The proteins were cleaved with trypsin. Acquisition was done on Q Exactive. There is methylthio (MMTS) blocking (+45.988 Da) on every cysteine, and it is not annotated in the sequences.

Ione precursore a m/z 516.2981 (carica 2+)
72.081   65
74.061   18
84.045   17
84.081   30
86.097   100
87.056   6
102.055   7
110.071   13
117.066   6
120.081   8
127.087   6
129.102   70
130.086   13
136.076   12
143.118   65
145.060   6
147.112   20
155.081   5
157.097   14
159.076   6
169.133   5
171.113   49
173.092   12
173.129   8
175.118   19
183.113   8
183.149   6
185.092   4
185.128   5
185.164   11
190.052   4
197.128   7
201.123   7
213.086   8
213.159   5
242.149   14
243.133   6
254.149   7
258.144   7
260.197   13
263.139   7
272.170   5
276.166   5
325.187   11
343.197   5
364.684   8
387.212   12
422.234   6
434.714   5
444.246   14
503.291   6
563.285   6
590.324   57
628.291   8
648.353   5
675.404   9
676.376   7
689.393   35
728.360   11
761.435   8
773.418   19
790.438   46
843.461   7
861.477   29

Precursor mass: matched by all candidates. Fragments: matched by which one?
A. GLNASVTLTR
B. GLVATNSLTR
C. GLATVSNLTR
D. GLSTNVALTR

C, peptide GLATVSNLTR. Matched b and y ions: 4 for A, 5 for B, 10 for C and 5 for D.

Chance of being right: 99%
Peak assignments:
m/z 72.081: Imm-V
m/z 74.061: Imm-T
m/z 86.097: Imm-L/I
m/z 87.056: Imm-N
m/z 143.118: a2+
m/z 155.081: internal-AT-H2O
m/z 171.113: b2+
m/z 173.092: internal-AT
m/z 173.129: internal-TV-CO
m/z 175.118: y1+
m/z 183.113: internal-TV-H2O
m/z 185.128: internal-LA
m/z 201.123: internal-TV
m/z 242.149: b3+
m/z 276.166: y2+
m/z 325.187: b4-H2O+
m/z 343.197: b4+
m/z 387.212: y7-NH3++
m/z 422.234: y8-H2O++
m/z 503.291: y4+
m/z 590.324: y5+
m/z 689.393: y6+
m/z 773.418: y7-NH3+
m/z 790.438: y7+
m/z 843.461: y8-H2O+
m/z 861.477: y8+